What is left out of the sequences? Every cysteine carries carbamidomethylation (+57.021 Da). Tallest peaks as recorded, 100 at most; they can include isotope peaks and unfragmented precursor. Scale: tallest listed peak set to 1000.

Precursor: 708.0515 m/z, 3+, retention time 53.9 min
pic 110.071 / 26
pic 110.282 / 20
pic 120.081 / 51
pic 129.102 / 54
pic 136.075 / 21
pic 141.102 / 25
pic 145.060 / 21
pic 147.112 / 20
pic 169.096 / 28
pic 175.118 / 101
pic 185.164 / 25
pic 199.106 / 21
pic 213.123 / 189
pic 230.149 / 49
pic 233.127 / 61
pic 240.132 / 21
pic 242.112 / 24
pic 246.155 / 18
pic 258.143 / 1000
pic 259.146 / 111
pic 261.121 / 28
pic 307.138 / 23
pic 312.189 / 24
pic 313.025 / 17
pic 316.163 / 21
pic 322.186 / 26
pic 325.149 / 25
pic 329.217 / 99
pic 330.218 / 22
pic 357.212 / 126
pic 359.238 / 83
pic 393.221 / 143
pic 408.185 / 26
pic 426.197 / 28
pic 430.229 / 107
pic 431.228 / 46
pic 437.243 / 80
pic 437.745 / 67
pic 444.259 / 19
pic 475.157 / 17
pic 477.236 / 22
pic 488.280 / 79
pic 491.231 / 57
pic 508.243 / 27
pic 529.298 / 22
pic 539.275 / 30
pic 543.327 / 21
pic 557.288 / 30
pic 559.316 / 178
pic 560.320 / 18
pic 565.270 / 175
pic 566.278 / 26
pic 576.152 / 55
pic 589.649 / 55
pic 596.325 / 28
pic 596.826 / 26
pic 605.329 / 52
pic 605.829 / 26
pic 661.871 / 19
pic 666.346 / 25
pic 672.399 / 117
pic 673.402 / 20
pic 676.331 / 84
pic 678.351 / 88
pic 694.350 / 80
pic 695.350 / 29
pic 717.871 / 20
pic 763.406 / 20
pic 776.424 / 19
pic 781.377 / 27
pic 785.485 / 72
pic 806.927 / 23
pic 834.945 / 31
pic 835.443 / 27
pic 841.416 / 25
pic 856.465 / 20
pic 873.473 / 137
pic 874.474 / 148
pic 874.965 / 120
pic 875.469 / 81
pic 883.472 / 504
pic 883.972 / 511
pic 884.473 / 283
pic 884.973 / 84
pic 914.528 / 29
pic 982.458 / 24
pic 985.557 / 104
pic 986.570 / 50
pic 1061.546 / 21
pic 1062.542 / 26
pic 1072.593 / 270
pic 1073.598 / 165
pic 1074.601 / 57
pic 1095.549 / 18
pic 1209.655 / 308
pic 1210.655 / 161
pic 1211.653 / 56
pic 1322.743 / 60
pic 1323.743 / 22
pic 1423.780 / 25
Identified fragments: 110.071 (Imm-H) | 145.060 (b2) | 175.118 (y1) | 230.149 (a3) | 240.132 (b3-H2O) | 242.112 (internal-PGS) | 246.155 (y2) | 258.143 (b3) | 259.146 (b3 iso1) | 329.217 (a4) | 330.218 (a4 iso1) | 357.212 (b4) | 359.238 (y3) | 488.280 (y4) | 557.288 (internal-PGSTTL) | 559.316 (y5) | 560.320 (y5 iso1) | 596.325 (y11-H2O 2+) | 596.826 (y11-H2O 2+ iso1) | 605.329 (y11 2+) | 605.829 (y11 2+ iso1) | 661.871 (y12 2+) | 672.399 (y6) | 673.402 (y6 iso1) | 785.485 (y7) | 834.945 (y16 2+) | 835.443 (y16 2+ iso1) | 874.474 (y17-H2O 2+) | 883.472 (y17 2+) | 883.972 (y17 2+ iso1) | 884.473 (y17 2+ iso2) | 884.973 (y17 2+ iso3) | 914.528 (y8) | 985.557 (y9) | 1072.593 (y10) | 1073.598 (y10 iso1) | 1074.601 (y10 iso2) | 1209.655 (y11) | 1210.655 (y11 iso1) | 1211.653 (y11 iso2) | 1322.743 (y12) | 1323.743 (y12 iso1) | 1423.780 (y13)
Call: SGLVPGSTTLHSAEILAEIAR
Probability correct: 0.99
Mods: none; Theoretical neutral mass: 2121.1430 Da; Bonds covered: 17 of 20; Organism: Homo sapiens; Neutral mass: 2121.133 Da; Order not shown by the fragments: S1-G2, G6-T8

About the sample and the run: The biological source of the sample is Homo sapiens. The spectra were recorded with HCD fragmentation.